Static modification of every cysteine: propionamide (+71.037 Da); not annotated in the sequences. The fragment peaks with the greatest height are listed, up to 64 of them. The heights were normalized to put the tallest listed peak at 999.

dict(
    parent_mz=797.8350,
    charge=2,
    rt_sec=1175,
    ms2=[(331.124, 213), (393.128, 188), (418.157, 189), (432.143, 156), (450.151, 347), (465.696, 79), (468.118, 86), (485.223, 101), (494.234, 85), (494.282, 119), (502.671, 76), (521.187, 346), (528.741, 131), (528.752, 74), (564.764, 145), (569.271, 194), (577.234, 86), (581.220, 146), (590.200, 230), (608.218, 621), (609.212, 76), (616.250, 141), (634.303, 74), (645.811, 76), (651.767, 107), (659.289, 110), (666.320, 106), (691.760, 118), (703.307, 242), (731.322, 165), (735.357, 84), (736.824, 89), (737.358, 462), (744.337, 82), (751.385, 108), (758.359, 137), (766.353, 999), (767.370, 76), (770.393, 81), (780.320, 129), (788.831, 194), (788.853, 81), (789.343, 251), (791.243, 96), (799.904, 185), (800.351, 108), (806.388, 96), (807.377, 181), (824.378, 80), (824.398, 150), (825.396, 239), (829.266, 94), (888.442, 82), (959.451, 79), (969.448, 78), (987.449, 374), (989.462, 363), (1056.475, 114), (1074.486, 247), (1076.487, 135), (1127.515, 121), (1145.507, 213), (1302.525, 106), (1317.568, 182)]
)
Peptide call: VVHASGDASYSAGDSGD, 0.99
Molecular formula: C64H95N19O29; Theoretical neutral mass: 1593.6543 Da; Error: +0.7 ppm; Intensity explained: 46%; Backbone bonds with an ion: 9 of 16; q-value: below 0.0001; From protein: Band 4.1-like protein 3 (EPB41L3, Q9Y2J2); Measured neutral mass: 1593.655 Da; Termini: one end was not made by the enzyme; Stretches of unproven order: V1-D7, S15-G16
Identified fragments:
ion	m/z
y4	393.128
y5	450.151
y6	521.187
y7	608.218
b7	666.320
b8	737.358
b9	824.398
b10	987.449
b10^2	494.234
b11	1074.486
b12	1145.507
b14	1317.568
b14^2	659.289
b16^2	731.322
y5-18	432.143
y7-18	590.200
b9-18	806.388
b10-18	969.448
b10-18^2	485.223
b11-18	1056.475
b11-18^2	528.741
b12-18	1127.515
precursor-18^2	788.831
internal ASGD	331.124

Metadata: The sample analysed here came from Homo sapiens. Conditions of this sample: material: cerebral cortex; clinical group: chronic traumatic encephalopathy; extract: sarkosyl-insoluble fraction. The sample was digested using trypsin. MS used: timsTOF Pro.